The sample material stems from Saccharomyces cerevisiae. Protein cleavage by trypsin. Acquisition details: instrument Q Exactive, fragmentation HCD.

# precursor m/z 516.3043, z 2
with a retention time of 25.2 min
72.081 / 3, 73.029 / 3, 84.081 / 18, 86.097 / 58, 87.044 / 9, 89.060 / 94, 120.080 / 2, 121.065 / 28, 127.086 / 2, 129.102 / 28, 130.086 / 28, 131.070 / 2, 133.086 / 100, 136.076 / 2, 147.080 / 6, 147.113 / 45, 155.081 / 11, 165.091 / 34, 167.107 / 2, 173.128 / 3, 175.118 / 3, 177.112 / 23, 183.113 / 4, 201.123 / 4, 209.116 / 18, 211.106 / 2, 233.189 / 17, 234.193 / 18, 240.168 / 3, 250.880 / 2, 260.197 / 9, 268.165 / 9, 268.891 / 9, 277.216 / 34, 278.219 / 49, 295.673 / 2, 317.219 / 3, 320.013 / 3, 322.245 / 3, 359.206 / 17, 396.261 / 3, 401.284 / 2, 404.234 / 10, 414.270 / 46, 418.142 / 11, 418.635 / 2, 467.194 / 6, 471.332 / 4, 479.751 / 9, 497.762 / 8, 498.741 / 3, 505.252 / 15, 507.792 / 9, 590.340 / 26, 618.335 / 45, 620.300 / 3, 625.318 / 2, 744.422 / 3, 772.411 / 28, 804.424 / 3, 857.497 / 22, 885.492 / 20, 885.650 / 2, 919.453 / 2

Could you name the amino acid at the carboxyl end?
Lysine, i.e. K.

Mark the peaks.
84.08 = immonium K-NH3, 86.10 = immonium L/I, 129.10 = y1-H2O, 130.09 = y1-NH3, 136.08 = immonium Y, 147.11 = y1, 260.20 = y2, 268.17 = int(IPG), 317.22 = y3, 396.26 = y4-H2O, 414.27 = y4, 505.25 = b4, 507.79 = p-NH3++, 590.34 = a5, 618.34 = b5, 772.41 = b7, 857.50 = a8, 885.49 = b8

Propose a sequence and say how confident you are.
RGQYIPGLK, 99%

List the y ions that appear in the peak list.
y1, y2, y3 and y4.

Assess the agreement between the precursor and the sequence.
+1.6 ppm, based on a calculated m/z of 516.3035.

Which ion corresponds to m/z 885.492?
Assignment for m/z 885.492: b8, i.e. the first 8 residues (RGQYIPGL), charge 1+.